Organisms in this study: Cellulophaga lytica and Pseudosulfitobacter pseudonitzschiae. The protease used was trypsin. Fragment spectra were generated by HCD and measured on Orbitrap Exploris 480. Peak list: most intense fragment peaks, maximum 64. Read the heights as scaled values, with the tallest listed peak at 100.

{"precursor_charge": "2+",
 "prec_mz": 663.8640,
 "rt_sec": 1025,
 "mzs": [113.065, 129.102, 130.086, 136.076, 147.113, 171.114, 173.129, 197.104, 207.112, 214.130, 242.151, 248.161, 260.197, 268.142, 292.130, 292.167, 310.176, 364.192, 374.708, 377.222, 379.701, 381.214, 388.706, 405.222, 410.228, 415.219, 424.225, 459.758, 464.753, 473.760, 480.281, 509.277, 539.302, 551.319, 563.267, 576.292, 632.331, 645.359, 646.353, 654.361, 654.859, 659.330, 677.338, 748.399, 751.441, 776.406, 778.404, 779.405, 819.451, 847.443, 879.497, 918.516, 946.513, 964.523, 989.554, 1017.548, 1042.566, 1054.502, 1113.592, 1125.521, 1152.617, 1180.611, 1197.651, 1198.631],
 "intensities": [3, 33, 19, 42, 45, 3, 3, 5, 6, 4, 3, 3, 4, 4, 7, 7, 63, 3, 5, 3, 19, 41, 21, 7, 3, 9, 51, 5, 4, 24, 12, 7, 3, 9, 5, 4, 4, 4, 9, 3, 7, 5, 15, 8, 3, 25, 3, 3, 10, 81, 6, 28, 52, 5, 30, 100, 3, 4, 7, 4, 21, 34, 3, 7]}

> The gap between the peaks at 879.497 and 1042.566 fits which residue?
Between the peaks lies a gap of 163.069, matching tyrosine (Y), for which the residue mass is 163.063.

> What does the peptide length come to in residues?
Residue count: 13.

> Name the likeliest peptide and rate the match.
GRAYGATVAVAYK - firm

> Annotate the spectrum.
129.102 [y1-H2O] | 130.086 [y1-NH3] | 136.076 [immonium Y] | 147.113 [y1] | 171.114 [int VA] | 197.104 [b2-NH3] | 214.130 [b2] | 242.151 [int AVA] | 268.142 [b3-NH3] | 292.130 [int AYG] | 292.167 [y2-H2O] | 310.176 [y2] | 379.701 [b8-H2O²⁺] | 381.214 [y3] | 388.706 [b8²⁺] | 415.219 [b9-H2O²⁺] | 424.225 [b9²⁺] | 464.753 [b10-H2O²⁺] | 473.760 [b10²⁺] | 480.281 [y4] | 509.277 [b11²⁺] | 551.319 [y5] | 576.292 [b6] | 654.859 [parent-H2O²⁺] | 659.330 [b7-H2O] | 677.338 [b7] | 751.441 [y7] | 776.406 [b8] | 819.451 [a9] | 847.443 [b9] | 879.497 [y9] | 918.516 [a10] | 946.513 [b10] | 989.554 [a11] | 1017.548 [b11] | 1042.566 [y10] | 1113.592 [y11] | 1152.617 [a12] | 1180.611 [b12]